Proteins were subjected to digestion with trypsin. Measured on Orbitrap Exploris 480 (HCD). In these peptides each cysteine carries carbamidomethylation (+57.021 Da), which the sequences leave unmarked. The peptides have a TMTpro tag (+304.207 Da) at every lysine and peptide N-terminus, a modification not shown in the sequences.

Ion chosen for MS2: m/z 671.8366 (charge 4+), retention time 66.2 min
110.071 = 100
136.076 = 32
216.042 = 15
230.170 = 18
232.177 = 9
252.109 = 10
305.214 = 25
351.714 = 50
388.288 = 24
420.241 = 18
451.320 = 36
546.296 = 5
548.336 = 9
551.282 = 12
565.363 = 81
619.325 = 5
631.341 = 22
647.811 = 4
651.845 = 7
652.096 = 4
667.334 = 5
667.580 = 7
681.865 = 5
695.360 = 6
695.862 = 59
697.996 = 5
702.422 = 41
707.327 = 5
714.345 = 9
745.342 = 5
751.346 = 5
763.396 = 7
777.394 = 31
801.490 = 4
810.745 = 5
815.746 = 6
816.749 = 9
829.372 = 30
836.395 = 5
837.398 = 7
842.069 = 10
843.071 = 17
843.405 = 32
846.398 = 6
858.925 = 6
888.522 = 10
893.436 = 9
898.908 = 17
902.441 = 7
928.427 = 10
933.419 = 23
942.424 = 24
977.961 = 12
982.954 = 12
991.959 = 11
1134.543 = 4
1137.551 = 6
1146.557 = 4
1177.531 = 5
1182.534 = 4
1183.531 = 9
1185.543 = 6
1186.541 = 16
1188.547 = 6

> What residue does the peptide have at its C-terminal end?
Lysine, symbol K.

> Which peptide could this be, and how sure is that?
* DMYDKEYY[+79.9663]SVHNK 95%

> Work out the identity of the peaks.
110.071 H immonium | 565.363 y(2) | 695.862 b(6)^2 | 351.714 y(3)^2 | 702.422 y(3) | 451.320 y(1) | 136.076 Y immonium | 777.394 b(7)^2 | 829.372 b(4) | 305.214 cleaved tag | 942.424 b(9)^2 | 933.419 b(9)-18^2 | 631.341 b(5)^2 | 420.241 b(1) | 898.908 b(8)^2 | 216.042 Y(ph) immonium | 551.282 b(2) | 982.954 b(10)-18^2 | 991.959 b(10)^2 | 888.522 y(5) | 252.109 internal HN | 548.336 y(2)-17 | 714.345 b(3) | 667.580 prec-17^4 | 745.342 b(12)^3 | 667.334 prec-18^4 | 619.325 y(9)^3 | 707.327 b(11)^3 | 801.490 y(4) | 647.811 y(7)^2